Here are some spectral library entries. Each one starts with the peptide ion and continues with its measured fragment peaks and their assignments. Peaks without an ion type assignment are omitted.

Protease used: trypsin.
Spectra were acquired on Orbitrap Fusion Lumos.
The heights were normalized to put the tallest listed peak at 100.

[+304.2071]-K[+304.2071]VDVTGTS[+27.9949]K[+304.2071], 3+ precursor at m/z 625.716
305.213 16 whole tag
369.261 20 b_1²⁺
418.796 11 b_2²⁺
451.320 19 y_1
476.309 100 b_3²⁺
525.843 36 b_4²⁺
566.346 13 y_2
576.372 25 b_5²⁺
604.878 9 b_6²⁺
619.712 11 prec-H2O³⁺
667.394 9 y_3
724.413 27 y_4
737.517 10 b_1
825.461 35 y_5
924.533 41 y_6
951.606 12 b_3
1039.558 18 y_7
1138.624 18 y_8
Estimated probability: 90%

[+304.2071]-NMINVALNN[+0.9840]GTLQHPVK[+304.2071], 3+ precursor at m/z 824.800
110.071 14 immonium H
305.214 11 whole tag
324.224 4 y_3²⁺
392.753 10 y_4²⁺
419.258 8 b_1
451.320 30 y_1
550.296 16 b_2
550.388 8 y_2
592.358 13 y_8²⁺
647.440 100 y_3
649.875 5 y_9²⁺
663.381 16 b_3
766.493 7 y_4-H2O
777.423 25 b_4
784.500 10 y_4
818.801 4 prec-H2O³⁺
819.127 7 prec-NH3³⁺
876.494 26 b_5
895.534 5 y_5-NH3
912.561 4 y_5
913.477 4 b_14²⁺
947.529 30 b_6
1060.616 16 b_7
1156.635 15 b_8-H2O
1174.655 8 b_8
1183.710 7 y_8
1289.682 9 b_9
1412.782 4 y_10
1447.747 4 b_11
1596.892 3 y_12
Estimated probability: 99%

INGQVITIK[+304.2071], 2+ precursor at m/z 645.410
186.087 12 int. GQ
200.140 5 a_2
211.108 4 b_2-NH3
228.134 18 b_2
285.156 30 b_3
300.130 27 int. NGQ
305.214 7 whole tag
395.204 8 b_4-H2O
396.187 17 b_4-NH3
399.198 22 int. NGQV
413.214 18 b_4
451.320 89 y_1
484.288 4 a_5
494.271 3 b_5-H2O
495.255 9 b_5-NH3
512.282 9 b_5
564.403 50 y_2
625.362 2 b_6
647.442 3 y_3-H2O
665.451 100 y_3
760.526 5 y_4-H2O
778.535 77 y_4
859.595 2 y_5-H2O
877.603 21 y_5
1005.669 2 y_6
1045.653 1 y_7-NH3
1062.685 4 y_7
Estimated probability: 99%